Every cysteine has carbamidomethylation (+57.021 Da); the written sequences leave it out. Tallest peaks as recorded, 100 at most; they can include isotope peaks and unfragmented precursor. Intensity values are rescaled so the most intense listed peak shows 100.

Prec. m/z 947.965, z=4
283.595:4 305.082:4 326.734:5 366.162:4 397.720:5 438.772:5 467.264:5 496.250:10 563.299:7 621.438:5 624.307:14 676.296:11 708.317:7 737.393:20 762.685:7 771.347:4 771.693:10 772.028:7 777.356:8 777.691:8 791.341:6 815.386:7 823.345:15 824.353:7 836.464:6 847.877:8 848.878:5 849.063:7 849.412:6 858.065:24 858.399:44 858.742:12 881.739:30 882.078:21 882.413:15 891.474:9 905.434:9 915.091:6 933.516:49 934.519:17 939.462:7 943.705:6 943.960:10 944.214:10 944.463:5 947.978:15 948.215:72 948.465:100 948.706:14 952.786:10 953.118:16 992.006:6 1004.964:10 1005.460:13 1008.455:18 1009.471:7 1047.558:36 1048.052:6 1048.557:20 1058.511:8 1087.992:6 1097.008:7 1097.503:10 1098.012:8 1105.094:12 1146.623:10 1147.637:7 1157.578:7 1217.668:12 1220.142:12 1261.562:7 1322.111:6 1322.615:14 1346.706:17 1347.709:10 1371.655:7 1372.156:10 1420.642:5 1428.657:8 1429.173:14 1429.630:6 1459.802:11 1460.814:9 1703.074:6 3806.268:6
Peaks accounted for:
496.25 y4
624.31 y5 +Q
737.39 y6 +L
836.46 y7 +V
933.52 y8 +P
467.26 y8++
1047.56 y9 +N
1146.62 y10 +V
1217.67 y11 +A
1346.71 y12 +E
1459.80 y13 +L
905.43 y24+++
676.30 b11++
791.34 b13++ +TE
847.88 b14++ +L
1004.96 b17++ +LSN
1097.01 b19++ +PS
777.36 b20+++ +H
858.07 b22+++ +LE
1322.11 b23++ +A
881.74 b23+++
1371.66 b24++ +V
1428.66 b25++ +N
952.79 b25+++
1087.99 b19-H2O++
943.71 p-NH3++++
947.98 p++++
777.69 b20+++ iso1
858.40 b22+++ iso1
858.74 b22+++ iso2
882.08 b23+++ iso1
882.41 b23+++ iso2
934.52 y8 iso1
943.96 p-NH3++++ iso1
944.21 p-NH3++++ iso2
944.46 p-NH3++++ iso3
953.12 b25+++ iso1
1005.46 b17++ iso1
1048.56 y9 iso1
1097.50 b19++ iso1
1098.01 b19++ iso2
1147.64 y10 iso1
1322.62 b23++ iso1
1347.71 y12 iso1
1372.16 b24++ iso1
1429.17 b25++ iso1
1460.81 y13 iso1
Peptide: TMTM[Oxidation]RNGK[Acetyl]PM[Oxidation]ETELLSNPSHLEAVNPVLQGYTR 0.45; or TM[Oxidation]TMRNGK[Acetyl]PM[Oxidation]ETELLSNPSHLEAVNPVLQGYTR 0.30; or TM[Oxidation]TM[Oxidation]RNGK[Acetyl]PMETELLSNPSHLEAVNPVLQGYTR 0.20
Neutral mass: 3787.831 Da

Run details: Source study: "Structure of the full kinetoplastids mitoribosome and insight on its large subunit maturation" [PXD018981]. Species listed for the study: Leishmania tarentolae and Trypanosoma cruzi cruzi. Data were collected on Q Exactive.